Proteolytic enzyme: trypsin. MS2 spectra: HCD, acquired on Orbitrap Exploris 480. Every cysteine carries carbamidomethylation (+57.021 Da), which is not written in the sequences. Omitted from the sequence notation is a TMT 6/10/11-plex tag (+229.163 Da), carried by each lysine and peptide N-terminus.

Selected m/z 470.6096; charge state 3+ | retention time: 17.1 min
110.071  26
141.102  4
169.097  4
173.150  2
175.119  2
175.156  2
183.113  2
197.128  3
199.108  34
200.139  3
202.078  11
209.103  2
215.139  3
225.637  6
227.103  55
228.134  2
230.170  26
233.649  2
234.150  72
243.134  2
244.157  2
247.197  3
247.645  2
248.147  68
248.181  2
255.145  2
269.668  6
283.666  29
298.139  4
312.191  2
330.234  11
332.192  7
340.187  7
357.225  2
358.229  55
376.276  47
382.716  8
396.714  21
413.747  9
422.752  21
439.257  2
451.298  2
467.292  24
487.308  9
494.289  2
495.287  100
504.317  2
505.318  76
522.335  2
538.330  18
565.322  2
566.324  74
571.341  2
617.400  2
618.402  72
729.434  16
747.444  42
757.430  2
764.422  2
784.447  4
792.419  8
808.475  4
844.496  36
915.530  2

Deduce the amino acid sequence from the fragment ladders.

The precursor is at m/z 470.6096, its charge is 3+, and its neutral mass is 1408.807 Da.

y series, reading in from the C-terminus, initial value water plus a proton (19.018):
y1 376.276: +357.258 = K(+229.16)
y2 505.318: +129.042 = E
y3 618.402: +113.084 = L/I
y4 747.444: +129.042 = E
y5 844.496: +97.052 = P
y6 915.530: +71.034 = A
Beyond the last y ion, up to the whole peptide (MH+): 494.28 = a gap that fits H + Q, after taking off the terminal +229.16 (order open)

b ladder (N-terminus first), start = proton (1.007):
b1 358.229: +357.222 = Q with the terminal +229.16
b2 495.287: +137.058 = H
b3 566.324: +71.037 = A
b5 792.419: +226.095 = a gap that fits E + P (order open)
Going from the last b ion to the whole peptide (MH+ minus water): 599.38 = an unassigned stretch

It matches QHAPEIEK, which is 1408.808 Da by calculation. Note that the steps do not separate L from I.

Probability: 0.99
Matched peaks: imm(H) at 110.071; internal-AP-CO at 141.102; internal-AP at 169.097; internal-PE-CO at 199.108; internal-HA at 209.103; internal-EI-CO at 215.139; internal-PE at 227.103; whole tag at 230.170; internal-EI at 243.134; y2-H2O++ at 244.157; b2++ at 248.147; b3++ at 283.666; internal-APE at 298.139; a1+ at 330.234; b4++ at 332.192; internal-PEI at 340.187; b1+ at 358.229; y1+ at 376.276; b5++ at 396.714; y5-H2O++ at 413.747; y5++ at 422.752; a2+ at 467.292; y2-H2O+ at 487.308; b2+ at 495.287; y2+ at 505.318; a3+ at 538.330; b3+ at 566.324; y3+ at 618.402; y4-H2O+ at 729.434; y4+ at 747.444; a5+ at 764.422; b5+ at 792.419; y5+ at 844.496; y6+ at 915.530